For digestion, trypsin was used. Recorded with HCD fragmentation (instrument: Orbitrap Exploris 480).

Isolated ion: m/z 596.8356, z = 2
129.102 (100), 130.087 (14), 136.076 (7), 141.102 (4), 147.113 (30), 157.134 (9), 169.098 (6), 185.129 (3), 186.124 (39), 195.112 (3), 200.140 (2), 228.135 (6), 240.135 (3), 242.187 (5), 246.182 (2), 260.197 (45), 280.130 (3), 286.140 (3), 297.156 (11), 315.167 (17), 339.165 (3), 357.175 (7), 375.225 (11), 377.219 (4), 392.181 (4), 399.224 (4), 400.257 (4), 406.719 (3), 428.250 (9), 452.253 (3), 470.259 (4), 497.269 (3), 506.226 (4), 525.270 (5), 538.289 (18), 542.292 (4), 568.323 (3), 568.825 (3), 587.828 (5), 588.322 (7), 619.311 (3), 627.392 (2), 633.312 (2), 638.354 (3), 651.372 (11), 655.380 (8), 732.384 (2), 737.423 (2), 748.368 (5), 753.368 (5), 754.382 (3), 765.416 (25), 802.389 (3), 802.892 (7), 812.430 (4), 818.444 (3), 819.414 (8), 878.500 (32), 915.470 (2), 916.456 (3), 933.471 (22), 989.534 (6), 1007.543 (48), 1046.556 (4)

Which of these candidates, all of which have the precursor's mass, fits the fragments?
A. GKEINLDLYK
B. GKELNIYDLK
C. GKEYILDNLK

B

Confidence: 0.99
Annotated peaks: y_1-H2O 129.102; y_1-NH3 130.087; immonium Y 136.076; y_1 147.113; b_2-NH3 169.098; b_2 186.124; internal LN-CO 200.140; internal LN 228.135; y_2-H2O 242.187; y_2 260.197; b_3-H2O 297.156; b_3 315.167; internal ELN-H2O 339.165; internal ELN 357.175; y_3 375.225; internal IYD 392.181; a_4 400.257; b_4 428.250; internal ELNI 470.259; internal NIYD 506.226; b_5-NH3 525.270; y_4 538.289; b_5 542.292; y_9 2+ 568.323; y_9 2+ isotope 568.825; p-H2O 2+ 587.828; p-NH3 2+ 588.322; b_6-NH3 638.354; y_5 651.372; b_6 655.380; y_6 765.416; b_7 818.444; y_7 878.500; b_8 933.471; y_8-H2O 989.534; y_8 1007.543; b_9 1046.556